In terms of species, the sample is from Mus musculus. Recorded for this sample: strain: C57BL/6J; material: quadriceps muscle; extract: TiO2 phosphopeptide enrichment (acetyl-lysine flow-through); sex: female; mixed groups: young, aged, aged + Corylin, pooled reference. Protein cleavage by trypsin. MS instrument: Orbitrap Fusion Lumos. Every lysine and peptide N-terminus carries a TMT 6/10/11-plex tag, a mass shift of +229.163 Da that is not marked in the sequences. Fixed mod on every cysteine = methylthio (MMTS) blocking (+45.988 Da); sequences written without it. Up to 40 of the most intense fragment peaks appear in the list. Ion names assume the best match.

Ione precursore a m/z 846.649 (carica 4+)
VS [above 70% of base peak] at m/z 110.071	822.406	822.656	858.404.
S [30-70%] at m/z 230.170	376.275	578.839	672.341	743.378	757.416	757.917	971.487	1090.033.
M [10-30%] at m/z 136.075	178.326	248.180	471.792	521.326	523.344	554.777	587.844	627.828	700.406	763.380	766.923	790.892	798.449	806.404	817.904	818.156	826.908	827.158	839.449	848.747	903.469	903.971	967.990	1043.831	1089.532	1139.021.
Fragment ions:
376.275	y1 +K
523.344	y2 +F
672.341	y3 +C
743.378	y4 +A
858.404	y5 +D
971.487	y6 +L
554.777	y7²⁺ +H
627.828	b7²⁺
806.404	b10²⁺ +LED
471.792	b5-H3PO4²⁺
521.326	b6-H3PO4²⁺
578.839	b7-H3PO4²⁺
757.416	b10-H3PO4²⁺
903.469	b12-H3PO4²⁺
967.990	b13-H3PO4²⁺
1089.532	b15-H3PO4²⁺
110.071	imm H
136.075	imm Y
230.170	cleaved tag
757.917	b10-H3PO4²⁺ isotope
903.971	b12-H3PO4²⁺ isotope
1090.033	b15-H3PO4²⁺ isotope
Top candidate: T(+79.97)AKNSVDLEDYEEQDHLDACFK
ID confidence: 50%
Other contenders: TAKNS(+79.97)VDLEDYEEQDHLDACFK (45%)
Too few site-determining ions to place the modification firmly.
Source protein: Lysine-specific demethylase PHF2 (Phf2, Q9WTU0) | Organism: Mus musculus